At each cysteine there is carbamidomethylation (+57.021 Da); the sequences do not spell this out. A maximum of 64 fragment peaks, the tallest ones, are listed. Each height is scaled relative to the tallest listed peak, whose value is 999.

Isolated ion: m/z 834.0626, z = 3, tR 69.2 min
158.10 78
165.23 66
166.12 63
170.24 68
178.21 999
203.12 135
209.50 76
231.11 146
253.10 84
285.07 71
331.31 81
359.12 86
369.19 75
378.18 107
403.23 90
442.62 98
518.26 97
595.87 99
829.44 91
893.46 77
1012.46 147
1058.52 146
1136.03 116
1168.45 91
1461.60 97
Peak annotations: 403.23 (y3); 518.26 (y4); 1012.46 (y17²⁺); 231.11 (b2); 378.18 (b3); 203.12 (a2)
Best match: MVFVGYSLSDEDFHELIDEVR
Probability correct: 90%
Mods: none
Molecular formula: C112H166N26O37S
Calculated mass: 2499.1628 Da
Intensity explained: 22%
Bond coverage: 5 of 20
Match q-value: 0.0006
Protein match: Uncharacterized protein (MSMEI_1229, I7F7Z3)
Species: Mycolicibacterium smegmatis
Measured neutral mass: 2499.166 Da

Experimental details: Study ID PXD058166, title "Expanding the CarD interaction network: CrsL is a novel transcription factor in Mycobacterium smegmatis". The sample under study is from Mycolicibacterium smegmatis. Anti-FLAG M2 resin immunoprecipitation from lysates, elution with 3x FLAG peptide, tryptic digestion; nanoLC on Acclaim PepMap100 50 cm column coupled to Orbitrap Fusion Lumos, label-free. Experimental condition: material: cells; genotype: CarD-FLAG; treatment: anhydrotetracycline induction; dose: 1 ng/mL anhydrotetracycline; time: exponential phase (6 h); medium: Middlebrook 7H9 with 0.2% glycerol and 0.05% Tween 80; extract: anti-FLAG immunoprecipitation eluate. The digestion used trypsin. For these measurements the instrument was Orbitrap Fusion Lumos and fragmentation was done by HCD.